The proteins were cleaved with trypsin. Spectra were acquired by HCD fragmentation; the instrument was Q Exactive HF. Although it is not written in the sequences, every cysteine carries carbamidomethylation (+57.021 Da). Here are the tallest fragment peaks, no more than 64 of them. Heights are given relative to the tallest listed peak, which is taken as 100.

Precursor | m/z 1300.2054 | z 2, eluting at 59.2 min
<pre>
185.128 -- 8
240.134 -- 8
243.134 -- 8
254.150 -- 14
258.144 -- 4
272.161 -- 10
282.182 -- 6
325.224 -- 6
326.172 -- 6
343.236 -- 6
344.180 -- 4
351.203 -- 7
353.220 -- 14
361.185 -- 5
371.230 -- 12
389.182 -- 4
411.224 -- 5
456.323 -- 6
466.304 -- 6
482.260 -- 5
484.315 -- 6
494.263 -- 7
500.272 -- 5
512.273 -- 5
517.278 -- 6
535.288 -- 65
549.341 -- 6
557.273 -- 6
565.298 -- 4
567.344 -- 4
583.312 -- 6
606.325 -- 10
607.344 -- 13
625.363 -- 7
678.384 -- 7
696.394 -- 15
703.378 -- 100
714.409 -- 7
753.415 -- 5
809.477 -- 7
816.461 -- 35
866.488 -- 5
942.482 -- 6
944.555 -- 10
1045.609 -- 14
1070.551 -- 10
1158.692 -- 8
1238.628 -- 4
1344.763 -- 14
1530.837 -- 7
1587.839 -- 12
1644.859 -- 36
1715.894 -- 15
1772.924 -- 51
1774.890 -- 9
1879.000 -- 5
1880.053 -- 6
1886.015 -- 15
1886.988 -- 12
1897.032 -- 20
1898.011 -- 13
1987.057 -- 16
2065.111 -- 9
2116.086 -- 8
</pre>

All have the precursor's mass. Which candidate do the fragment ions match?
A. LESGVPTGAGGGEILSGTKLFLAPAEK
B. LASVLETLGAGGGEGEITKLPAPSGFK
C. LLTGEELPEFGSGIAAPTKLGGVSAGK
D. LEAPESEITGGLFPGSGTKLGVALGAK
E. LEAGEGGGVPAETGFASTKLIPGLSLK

Selected: B, LASVLETLGAGGGEGEITKLPAPSGFK. The number of matched b and y ions is 2 for A, 24 for B, 0 for C, 3 for D and 2 for E.

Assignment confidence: 99%
Peak identities: b2 185.13 | int ASV-18 240.13 | int LE 243.13 | b3-18 254.15 | int ASV 258.14 | b3 272.16 | int LPA 282.18 | int LET-18 326.17 | a4 343.24 | int LET 344.18 | y3 351.20 | b4-18 353.22 | b4 371.23 | int PSGF 389.18 | a5 456.32 | b5-18 466.30 | b5 484.32 | y5-18 517.28 | y5 535.29 | int PAPSGF 557.27 | y6 606.33 | b7-18 696.39 | y7 703.38 | b7 714.41 | b8-18 809.48 | y8 816.46 | b9-18 866.49 | y9 944.56 | y10 1045.61 | y11 1158.69 | y13 1344.76 | y15 1530.84 | y16 1587.84 | y17 1644.86 | y18 1715.89 | y19 1772.92 | b20-18 1879.00 | y20 1886.02 | b20 1897.03 | y21 1987.06 | b22 2065.11 | y22 2116.09